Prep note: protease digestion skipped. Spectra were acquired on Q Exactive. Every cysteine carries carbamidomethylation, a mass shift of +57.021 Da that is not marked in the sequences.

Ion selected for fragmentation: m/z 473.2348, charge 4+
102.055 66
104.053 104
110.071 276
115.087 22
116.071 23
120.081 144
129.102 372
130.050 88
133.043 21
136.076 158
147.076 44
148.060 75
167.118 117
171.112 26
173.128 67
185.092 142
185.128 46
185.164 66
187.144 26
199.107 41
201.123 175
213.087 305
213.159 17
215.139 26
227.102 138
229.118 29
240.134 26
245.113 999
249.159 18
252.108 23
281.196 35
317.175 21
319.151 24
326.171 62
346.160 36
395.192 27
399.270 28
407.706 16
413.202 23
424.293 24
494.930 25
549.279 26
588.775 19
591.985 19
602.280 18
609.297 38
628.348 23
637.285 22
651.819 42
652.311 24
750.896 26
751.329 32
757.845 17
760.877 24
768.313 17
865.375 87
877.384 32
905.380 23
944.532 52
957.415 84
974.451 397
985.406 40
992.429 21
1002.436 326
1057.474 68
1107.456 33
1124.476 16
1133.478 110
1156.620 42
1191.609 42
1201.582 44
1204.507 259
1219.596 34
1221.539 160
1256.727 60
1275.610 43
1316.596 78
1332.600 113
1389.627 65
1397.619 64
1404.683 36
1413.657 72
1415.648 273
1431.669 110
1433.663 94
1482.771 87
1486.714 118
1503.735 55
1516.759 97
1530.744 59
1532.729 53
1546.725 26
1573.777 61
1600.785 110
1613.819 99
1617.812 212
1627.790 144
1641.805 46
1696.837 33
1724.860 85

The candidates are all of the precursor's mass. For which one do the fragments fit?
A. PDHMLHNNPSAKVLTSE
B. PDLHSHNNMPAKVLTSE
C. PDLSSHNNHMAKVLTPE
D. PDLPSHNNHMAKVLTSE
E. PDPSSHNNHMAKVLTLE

C, sequence PDLSSHNNHMAKVLTPE. Ion matches (b and y): 2 for A, 3 for B, 16 for C, 3 for D and 4 for E.

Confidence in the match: 99%
Peak labels: 102.055 imm E, 104.053 imm M, 110.071 imm H, 130.050 y1-H2O+, 148.060 y1+, 171.112 internal TP-CO, 173.128 internal LS-CO, 185.092 a2+, 185.164 internal VL-CO, 187.144 internal LT-CO, 199.107 internal TP, 201.123 internal LS, 213.087 b2+, 213.159 internal VL, 215.139 internal LT, 227.102 y2-H2O+, 229.118 internal DL, 245.113 y2+, 252.108 internal HN, 319.151 b6++, 326.171 b3+, 346.160 y3+, 395.192 b4-H2O+, 413.202 b4+, 549.279 b15+++, 609.297 a6+, 637.285 b6+, 751.329 b7+, 865.375 b8+, 985.406 b9-NH3+, 1002.436 b9+, 1133.478 b10+, 1204.507 b11+, 1332.600 b12+, 1413.657 b13-H2O+, 1431.669 b13+, 1546.725 y14-H2O+, 1627.790 b15-H2O+, 1724.860 b16-H2O+